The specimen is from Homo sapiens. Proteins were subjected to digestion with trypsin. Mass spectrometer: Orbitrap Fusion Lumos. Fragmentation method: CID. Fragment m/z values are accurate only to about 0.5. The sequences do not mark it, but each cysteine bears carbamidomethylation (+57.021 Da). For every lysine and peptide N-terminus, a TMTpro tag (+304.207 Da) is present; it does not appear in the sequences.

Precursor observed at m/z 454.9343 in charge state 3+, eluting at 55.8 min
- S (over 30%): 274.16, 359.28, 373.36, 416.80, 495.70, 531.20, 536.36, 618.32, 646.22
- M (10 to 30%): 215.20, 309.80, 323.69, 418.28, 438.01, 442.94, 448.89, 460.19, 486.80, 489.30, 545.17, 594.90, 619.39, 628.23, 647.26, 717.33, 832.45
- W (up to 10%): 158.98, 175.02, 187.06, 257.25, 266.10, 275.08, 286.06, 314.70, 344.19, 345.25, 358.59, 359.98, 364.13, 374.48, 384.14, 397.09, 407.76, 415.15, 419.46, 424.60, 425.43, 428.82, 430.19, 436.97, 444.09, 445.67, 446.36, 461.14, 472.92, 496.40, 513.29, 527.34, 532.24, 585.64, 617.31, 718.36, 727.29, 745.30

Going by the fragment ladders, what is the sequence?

Converting the precursor at m/z 454.9343 (3+) to neutral mass gives 1361.781 Da.

Here is the y series, read from the C-terminus and starting from water plus a proton (19.018):
y1 175.02: +156.00 = R
y2 274.16: +99.14 = V
y 460.19: +186.03 = a gap that could be W, or A + D, or E + G, or S + V
y 531.20: +71.01 = A
y 646.22: +115.02 = D
y 745.30: +99.08 = V
Step from the last y ion to MH+: 617.49 = an open gap

b-ion series, N-terminus onward, starting at 1.007 (a proton):
b1 418.28: +417.27 = L/I with the terminal +304.21
b2 489.30: +71.02 = A
b3 618.32: +129.02 = E
b4 717.33: +99.01 = V
b5 832.45: +115.12 = D

Sequence with mass gaps: LAEVDA[gap 186.03]VR. I and L are not distinguished.

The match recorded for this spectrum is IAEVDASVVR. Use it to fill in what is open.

The gap of 186.03 is SV, calculated 186.100.
Calculated mass 1361.784 Da; observed 1361.781 Da.

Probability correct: 99%
Fragment matches: y1 = 175.02, y3++ = 187.06, y5++ = 266.10, y2 = 274.16, b3++ = 309.80, y6-H2O++ = 314.70, y6++ = 323.69, b4++ = 359.28, y7++ or y3 = 373.36, b5++ = 416.80, b1 = 418.28, b1 isotope = 419.46, y8++ = 438.01, parent-H2O+++ = 448.89, y4 = 460.19, y4 isotope = 461.14, b7-H2O++ = 486.80, b2 = 489.30, b7++ = 495.70, y5-H2O = 513.29, y5 = 531.20, y5 isotope = 532.24, b8-H2O++ = 536.36, b8++ = 545.17, b9++ = 594.90, b3 = 618.32, b3 isotope = 619.39, y6 = 646.22, y6 isotope = 647.26, b4 = 717.33, b4 isotope = 718.36, y7 = 745.30, b5 = 832.45